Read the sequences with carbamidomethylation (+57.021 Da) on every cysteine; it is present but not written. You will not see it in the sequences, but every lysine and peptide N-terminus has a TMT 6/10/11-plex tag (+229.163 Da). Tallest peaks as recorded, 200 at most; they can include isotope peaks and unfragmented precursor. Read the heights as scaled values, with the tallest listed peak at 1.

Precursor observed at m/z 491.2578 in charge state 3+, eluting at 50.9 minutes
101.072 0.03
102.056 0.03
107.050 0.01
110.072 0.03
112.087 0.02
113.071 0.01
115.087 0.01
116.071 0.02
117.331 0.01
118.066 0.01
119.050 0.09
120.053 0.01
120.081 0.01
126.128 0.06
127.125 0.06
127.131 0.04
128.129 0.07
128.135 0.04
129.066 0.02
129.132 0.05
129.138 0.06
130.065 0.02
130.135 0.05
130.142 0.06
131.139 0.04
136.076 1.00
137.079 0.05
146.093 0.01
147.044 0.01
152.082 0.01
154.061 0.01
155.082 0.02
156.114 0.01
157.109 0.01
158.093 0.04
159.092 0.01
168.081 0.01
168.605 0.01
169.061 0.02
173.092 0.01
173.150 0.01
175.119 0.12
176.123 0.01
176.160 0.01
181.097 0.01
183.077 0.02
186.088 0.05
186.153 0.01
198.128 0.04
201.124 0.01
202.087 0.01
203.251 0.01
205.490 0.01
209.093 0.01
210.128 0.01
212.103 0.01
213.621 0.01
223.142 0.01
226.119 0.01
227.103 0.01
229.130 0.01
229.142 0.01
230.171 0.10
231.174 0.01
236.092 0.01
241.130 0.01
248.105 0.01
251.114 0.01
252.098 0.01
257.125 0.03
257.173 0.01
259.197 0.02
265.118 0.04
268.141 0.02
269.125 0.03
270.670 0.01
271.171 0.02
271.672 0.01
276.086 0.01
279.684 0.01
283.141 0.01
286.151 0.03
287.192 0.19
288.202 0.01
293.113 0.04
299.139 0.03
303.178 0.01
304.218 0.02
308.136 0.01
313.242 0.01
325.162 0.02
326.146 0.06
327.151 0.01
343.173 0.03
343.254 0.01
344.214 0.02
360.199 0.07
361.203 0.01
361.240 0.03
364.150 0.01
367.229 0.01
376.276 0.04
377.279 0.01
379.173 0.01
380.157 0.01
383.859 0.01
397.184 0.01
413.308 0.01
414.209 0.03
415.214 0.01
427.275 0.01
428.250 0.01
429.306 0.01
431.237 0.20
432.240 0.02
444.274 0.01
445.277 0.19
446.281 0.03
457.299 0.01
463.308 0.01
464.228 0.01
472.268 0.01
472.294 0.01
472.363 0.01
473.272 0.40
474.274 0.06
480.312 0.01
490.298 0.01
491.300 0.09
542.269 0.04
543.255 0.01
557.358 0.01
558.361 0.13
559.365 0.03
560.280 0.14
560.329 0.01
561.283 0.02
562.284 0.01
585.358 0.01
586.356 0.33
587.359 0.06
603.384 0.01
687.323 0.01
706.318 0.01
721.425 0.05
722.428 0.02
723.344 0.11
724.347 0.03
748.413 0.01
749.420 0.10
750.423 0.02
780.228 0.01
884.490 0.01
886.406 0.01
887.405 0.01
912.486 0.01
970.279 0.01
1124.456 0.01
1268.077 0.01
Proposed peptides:
#1 GWLYYEAGQR (confidence 99%)
Calculated mass: 1470.7459 Da; Intensity explained: 81%; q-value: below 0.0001; From protein: Plectin (Plec, Q9QXS1); Protein positions: 4521-4530; Residues the ladder does not order: none
Assigned peaks: imm Q 101.072; imm E 102.056; imm R-NH3 112.087; tag reporter 126.128; tag reporter 127.125; tag reporter 127.131; tag reporter 128.129; tag reporter 128.135; int AG 129.066; tag reporter 129.132; tag reporter 129.138; tag reporter 130.135; tag reporter 130.142; tag reporter 131.139; imm Y 136.076; imm Y isotope 137.079; y1-H2O 157.109; y1-NH3 158.093; imm W 159.092; y1 175.119; y1 isotope 176.123; int GQ 186.088; tag ion 230.171; tag ion isotope 231.174; int AGQ 257.125; a1 259.197; int YE-CO 265.118; y2-NH3 286.151; b1 287.192; int YE 293.113; y2 303.178; y3-NH3 343.173; y3 360.199; y3 isotope 361.203; int YEA 364.150; y4-NH3 414.209; y4-NH3 isotope 415.214; y4 431.237; y4 isotope 432.240; a2 445.277; a2 isotope 446.281; b2 473.272; b2 isotope 474.274; y5-H2O 542.269; y5-NH3 543.255; a3 558.361; a3 isotope 559.365; y5 560.280; y5 isotope 561.283; y5 2nd isotope 562.284; b3 586.356; b3 isotope 587.359; y6-NH3 706.318; a4 721.425; a4 isotope 722.428; y6 723.344; y6 isotope 724.347; b4 749.420; b4 isotope 750.423; a5 884.490; y7 886.406; y7 isotope 887.405; b5 912.486

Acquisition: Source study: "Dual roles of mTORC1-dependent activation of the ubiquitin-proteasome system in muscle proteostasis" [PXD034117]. Sample organism: Mus musculus. Experimental condition: material: skeletal muscle. The digest was prepared with trypsin. Data were collected on Q Exactive HF.